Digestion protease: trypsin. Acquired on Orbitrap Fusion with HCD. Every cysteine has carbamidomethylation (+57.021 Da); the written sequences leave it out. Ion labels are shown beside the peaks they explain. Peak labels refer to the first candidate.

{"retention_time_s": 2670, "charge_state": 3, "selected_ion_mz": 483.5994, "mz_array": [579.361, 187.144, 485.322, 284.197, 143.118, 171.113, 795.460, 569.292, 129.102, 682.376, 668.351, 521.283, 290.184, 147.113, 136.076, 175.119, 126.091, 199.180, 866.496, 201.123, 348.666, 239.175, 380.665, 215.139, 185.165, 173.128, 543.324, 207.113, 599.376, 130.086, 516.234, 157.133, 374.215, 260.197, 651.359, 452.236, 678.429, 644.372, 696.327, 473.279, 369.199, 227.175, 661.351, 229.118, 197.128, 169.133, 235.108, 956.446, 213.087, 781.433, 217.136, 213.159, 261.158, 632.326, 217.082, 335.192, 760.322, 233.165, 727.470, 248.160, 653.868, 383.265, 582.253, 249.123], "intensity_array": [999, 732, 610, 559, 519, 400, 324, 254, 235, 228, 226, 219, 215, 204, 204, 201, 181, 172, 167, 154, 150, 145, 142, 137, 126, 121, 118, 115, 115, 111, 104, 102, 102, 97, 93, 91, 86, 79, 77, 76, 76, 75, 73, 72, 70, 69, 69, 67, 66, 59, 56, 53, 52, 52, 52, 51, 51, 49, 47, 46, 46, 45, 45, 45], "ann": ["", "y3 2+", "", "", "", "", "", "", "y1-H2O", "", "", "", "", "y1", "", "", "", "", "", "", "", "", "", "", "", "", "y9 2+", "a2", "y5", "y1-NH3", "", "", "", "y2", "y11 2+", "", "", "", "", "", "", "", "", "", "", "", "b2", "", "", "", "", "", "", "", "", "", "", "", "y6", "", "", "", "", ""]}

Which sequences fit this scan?
FSEMNLKPEILK
Certainty: 0.99

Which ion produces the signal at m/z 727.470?
Assignment for m/z 727.470: y6, i.e. the last 6 residues (KPEILK), charge 1+.

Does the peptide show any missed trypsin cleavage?
Count: 0.

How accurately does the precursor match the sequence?
m/z (calc) = 483.5988; error = +1.3 ppm.